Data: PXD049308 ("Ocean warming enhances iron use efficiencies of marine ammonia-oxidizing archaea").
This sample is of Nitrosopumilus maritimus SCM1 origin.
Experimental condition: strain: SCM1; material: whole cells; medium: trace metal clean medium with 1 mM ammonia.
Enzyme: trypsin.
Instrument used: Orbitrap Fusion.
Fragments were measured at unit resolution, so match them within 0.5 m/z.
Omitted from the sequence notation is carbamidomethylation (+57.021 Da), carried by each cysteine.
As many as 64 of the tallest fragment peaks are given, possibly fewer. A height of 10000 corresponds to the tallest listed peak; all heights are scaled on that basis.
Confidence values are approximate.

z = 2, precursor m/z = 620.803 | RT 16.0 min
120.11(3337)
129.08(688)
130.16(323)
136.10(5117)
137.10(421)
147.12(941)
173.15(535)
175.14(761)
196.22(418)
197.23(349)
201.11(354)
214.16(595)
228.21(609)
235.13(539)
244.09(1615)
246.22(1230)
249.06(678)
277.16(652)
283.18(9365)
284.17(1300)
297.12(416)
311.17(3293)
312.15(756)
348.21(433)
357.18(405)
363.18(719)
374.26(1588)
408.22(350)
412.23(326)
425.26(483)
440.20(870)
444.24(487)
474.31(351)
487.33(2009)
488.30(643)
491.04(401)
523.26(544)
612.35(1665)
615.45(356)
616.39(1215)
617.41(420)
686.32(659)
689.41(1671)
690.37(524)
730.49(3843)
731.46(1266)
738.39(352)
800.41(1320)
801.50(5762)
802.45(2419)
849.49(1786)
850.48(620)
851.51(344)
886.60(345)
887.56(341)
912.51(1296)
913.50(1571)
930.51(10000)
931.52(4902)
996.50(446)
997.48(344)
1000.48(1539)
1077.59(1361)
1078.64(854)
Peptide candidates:
1. YFEANEIQAR (confidence 99%)
PTMs: none
Molecular formula: C55H81N15O18
Monoisotopic mass: 1239.5884 Da
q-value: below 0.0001
Taxon: Nitrosopumilus maritimus
Matched peaks:
120.11(3337) <immonium F>
129.08(688) <unknown>
130.16(323) <unknown>
136.10(5117) <unknown>
137.10(421) <unknown>
147.12(941) <unknown>
173.15(535) <unknown>
175.14(761) <y1+>
196.22(418) <unknown>
197.23(349) <unknown>
201.11(354) <unknown>
214.16(595) <unknown>
228.21(609) <y2-H2O+>
235.13(539) <unknown>
244.09(1615) <unknown>
246.22(1230) <y2+>
249.06(678) <unknown>
277.16(652) <unknown>
283.18(9365) <a2+>
284.17(1300) <unknown>
297.12(416) <unknown>
311.17(3293) <b2+>
312.15(756) <unknown>
348.21(433) <unknown>
357.18(405) <y3-NH3+>
363.18(719) <unknown>
374.26(1588) <y3+>
408.22(350) <unknown>
412.23(326) <a3+>
425.26(483) <unknown>
440.20(870) <b3+>
444.24(487) <unknown>
474.31(351) <unknown>
487.33(2009) <y4+>
488.30(643) <y4+ M+1>
491.04(401) <unknown>
523.26(544) <unknown>
612.35(1665) <unknown>
615.45(356) <unknown>
616.39(1215) <y5+>
617.41(420) <y5+ M+1>
686.32(659) <unknown>
689.41(1671) <unknown>
690.37(524) <unknown>
730.49(3843) <y6+>
731.46(1266) <y6+ M+1>
738.39(352) <unknown>
800.41(1320) <unknown>
801.50(5762) <y7+>
802.45(2419) <y7+ M+1>
849.49(1786) <b7-H2O+>
850.48(620) <unknown>
851.51(344) <unknown>
886.60(345) <unknown>
887.56(341) <unknown>
912.51(1296) <y8-H2O+>
913.50(1571) <y8-NH3+>
930.51(10000) <y8+>
931.52(4902) <y8+ M+1>
996.50(446) <unknown>
997.48(344) <unknown>
1000.48(1539) <unknown>
1077.59(1361) <y9+>
1078.64(854) <y9+ M+1>